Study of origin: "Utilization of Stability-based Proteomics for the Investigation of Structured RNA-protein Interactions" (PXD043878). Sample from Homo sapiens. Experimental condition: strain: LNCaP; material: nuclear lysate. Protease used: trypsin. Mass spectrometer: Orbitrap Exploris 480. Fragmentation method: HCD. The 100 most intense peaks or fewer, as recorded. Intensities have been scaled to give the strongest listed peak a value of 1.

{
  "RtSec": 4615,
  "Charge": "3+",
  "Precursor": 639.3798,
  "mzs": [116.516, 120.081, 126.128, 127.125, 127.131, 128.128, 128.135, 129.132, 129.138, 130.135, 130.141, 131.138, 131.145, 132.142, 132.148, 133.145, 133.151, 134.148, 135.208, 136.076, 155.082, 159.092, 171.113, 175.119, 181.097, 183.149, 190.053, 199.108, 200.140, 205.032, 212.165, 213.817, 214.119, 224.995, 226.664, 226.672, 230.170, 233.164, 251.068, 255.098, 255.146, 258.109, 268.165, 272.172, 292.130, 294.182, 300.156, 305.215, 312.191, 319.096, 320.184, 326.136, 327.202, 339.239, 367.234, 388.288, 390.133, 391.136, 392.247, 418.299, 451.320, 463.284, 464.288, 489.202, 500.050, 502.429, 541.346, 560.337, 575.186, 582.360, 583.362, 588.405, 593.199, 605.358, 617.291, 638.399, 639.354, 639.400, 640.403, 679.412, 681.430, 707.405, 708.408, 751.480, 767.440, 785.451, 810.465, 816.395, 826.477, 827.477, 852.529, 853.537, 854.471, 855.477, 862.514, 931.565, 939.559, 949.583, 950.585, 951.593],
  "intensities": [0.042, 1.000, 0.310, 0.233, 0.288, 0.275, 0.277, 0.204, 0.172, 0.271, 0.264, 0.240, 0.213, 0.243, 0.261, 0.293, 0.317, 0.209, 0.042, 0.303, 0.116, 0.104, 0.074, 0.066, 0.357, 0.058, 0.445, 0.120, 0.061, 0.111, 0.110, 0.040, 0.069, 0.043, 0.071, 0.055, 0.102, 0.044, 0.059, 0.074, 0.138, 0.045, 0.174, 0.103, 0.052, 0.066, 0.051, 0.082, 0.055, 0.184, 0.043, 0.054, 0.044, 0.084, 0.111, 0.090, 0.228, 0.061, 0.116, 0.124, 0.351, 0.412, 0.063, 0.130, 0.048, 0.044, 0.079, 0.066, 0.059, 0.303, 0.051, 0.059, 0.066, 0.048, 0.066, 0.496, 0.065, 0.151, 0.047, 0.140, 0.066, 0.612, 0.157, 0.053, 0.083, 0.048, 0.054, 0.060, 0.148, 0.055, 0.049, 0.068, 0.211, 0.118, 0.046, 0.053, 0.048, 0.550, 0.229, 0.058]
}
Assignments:
120.081  imm. F
126.128  reporter
127.125  reporter
127.131  reporter
128.128  reporter
128.135  reporter
129.132  reporter
129.138  reporter
130.135  reporter
130.141  reporter
131.138  reporter
131.145  reporter
132.142  reporter
132.148  reporter
133.145  reporter
133.151  reporter
134.148  reporter
175.119  y_1
255.146  y_2-NH3
268.165  internal-IPG
272.172  y_2
294.182  internal-IPT-H2O
305.215  cleaved tag
312.191  internal-IPT
367.234  internal-PGLV
392.247  b_1
463.284  b_2
464.288  internal-PGLVP
541.346  y_5
560.337  b_3
679.412  a_4
707.405  b_4
708.408  b_4 13C
751.480  y_7
826.477  a_5
827.477  a_5 13C
852.529  y_8
854.471  b_5
855.477  b_5 13C
931.565  y_9-H2O
949.583  y_9
950.585  y_9 13C
951.593  y_9 13C2
Match: [TMTpro]-SAPFFIPTIPGLVPR
Chance of being right: 0.99
Matched intensity: 60%
Bonds covered: 11 of 14
Protein: WD repeat-containing protein 36 (WDR36, Q8NI36)
Residues: 730-744
Residues whose order the peaks leave open: I9-P10, G11-V13